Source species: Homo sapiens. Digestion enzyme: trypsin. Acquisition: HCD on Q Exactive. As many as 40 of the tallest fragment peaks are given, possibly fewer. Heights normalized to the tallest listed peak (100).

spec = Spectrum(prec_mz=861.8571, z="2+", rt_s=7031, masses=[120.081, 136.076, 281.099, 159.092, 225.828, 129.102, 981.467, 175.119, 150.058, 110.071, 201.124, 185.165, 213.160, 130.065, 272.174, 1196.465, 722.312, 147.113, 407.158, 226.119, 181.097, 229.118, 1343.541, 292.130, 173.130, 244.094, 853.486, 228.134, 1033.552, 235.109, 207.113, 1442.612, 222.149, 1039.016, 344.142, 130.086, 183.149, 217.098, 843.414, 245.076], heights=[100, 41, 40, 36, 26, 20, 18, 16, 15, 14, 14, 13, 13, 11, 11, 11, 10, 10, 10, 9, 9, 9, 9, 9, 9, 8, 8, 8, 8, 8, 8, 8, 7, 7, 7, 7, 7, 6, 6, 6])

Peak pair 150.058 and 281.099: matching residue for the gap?
Taking the difference yields 131.041, in agreement with methionine (M), residue mass 131.040.

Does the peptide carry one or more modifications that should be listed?
Negative.

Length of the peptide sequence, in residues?
Peptide length = 14 residues.

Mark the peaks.
- y1 +M, 150.058
- y2 +M, 281.099
- b2 +YQ, 292.130
- b3 +D, 407.158
- b6 +IDS, 722.312
- b10, 1196.465
- b11 +F, 1343.541
- b12 +V, 1442.612
- internal DI-CO, 201.124
- internal DI, 229.118
- internal QD, 244.094
- internal ED, 245.076
- internal DID, 344.142
- imm F, 120.081
- imm Y, 136.076

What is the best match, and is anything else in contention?
YQDIDSMVEDFVMM
Estimated probability: 99%

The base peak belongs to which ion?
m/z: 120.081 | Ion: imm F | Description: the immonium ion of phenylalanine